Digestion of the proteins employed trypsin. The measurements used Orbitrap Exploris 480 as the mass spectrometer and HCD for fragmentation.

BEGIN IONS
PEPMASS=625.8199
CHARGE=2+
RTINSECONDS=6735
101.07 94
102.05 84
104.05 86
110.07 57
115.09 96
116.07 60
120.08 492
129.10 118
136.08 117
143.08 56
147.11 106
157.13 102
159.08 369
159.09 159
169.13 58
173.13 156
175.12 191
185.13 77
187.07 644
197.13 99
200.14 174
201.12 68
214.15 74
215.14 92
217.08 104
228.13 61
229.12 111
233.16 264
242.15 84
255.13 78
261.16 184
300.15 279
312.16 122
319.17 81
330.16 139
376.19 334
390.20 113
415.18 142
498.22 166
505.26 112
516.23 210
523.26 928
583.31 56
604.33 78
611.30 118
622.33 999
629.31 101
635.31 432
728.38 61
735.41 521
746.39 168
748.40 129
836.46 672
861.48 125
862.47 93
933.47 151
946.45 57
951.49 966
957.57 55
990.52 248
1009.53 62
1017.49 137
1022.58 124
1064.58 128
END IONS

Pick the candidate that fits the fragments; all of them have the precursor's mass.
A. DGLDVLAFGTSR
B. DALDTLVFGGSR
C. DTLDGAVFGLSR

B
Matched b and y ions stand at 1 for A, 15 for B and 3 for C.

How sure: 0.99
Peak labels: 175.12 = y1; 319.17 = y3; 376.19 = y4; 523.26 = y5; 622.33 = y6; 735.41 = y7; 836.46 = y8; 951.49 = y9; 1064.58 = y10; 187.07 = b2; 300.15 = b3; 415.18 = b4; 516.23 = b5; 629.31 = b6; 728.38 = b7; 505.26 = y5-18; 604.33 = y6-18; 933.47 = y9-18; 498.22 = b5-18; 611.30 = b6-18; 159.08 = a2; 157.13 = internal AL-28; 185.13 = internal AL; 197.13 = internal TL-18; 201.12 = internal LD-28; 215.14 = internal TL; 217.08 = internal DT; 229.12 = internal LD; 312.16 = internal LDT-18; 330.16 = internal LDT; 120.08 = immonium F
Likely also present: FLELLPYAER, charge 2, m/z 625.84; its peaks: 261.16 = b2; 390.20 = b3; 635.31 = y5; 748.40 = y6; 861.48 = y7; 990.52 = y8